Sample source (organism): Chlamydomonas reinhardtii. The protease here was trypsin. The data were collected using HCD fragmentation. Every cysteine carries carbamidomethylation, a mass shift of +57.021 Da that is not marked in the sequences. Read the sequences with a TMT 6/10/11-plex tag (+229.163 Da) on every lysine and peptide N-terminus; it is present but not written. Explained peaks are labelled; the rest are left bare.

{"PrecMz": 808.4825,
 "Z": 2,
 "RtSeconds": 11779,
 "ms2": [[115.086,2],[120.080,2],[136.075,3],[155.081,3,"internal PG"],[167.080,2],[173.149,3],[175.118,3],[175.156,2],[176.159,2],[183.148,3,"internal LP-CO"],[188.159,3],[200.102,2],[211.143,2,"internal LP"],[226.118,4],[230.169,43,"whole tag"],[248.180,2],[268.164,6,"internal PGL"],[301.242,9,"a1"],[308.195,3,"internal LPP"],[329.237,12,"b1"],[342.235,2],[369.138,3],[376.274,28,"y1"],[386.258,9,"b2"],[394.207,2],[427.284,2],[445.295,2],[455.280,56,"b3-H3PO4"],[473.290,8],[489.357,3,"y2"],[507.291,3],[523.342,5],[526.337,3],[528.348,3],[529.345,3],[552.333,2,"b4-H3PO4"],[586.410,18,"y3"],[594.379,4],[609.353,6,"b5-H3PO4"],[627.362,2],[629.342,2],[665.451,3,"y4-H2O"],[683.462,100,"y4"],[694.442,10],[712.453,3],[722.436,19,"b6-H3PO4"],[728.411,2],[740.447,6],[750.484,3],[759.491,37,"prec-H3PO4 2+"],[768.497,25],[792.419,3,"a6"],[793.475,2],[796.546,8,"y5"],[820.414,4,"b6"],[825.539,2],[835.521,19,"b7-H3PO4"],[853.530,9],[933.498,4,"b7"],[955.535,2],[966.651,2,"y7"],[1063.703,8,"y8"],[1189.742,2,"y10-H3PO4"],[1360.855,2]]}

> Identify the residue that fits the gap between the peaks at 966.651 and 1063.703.
The residue mass of proline (P) is 97.053, which matches the gap of 97.052.

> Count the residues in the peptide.
A total of 11 residues.

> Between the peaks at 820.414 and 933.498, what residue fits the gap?
The interval measures 113.084 and matches leucine or isoleucine (L/I), residue mass 113.084.

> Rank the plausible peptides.
VGS[Phospho]PGLLPPIK, 0.99

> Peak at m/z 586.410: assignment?
The ion observed at m/z 586.410 is y3. It represents the last 3 residues (PIK), charge 1+.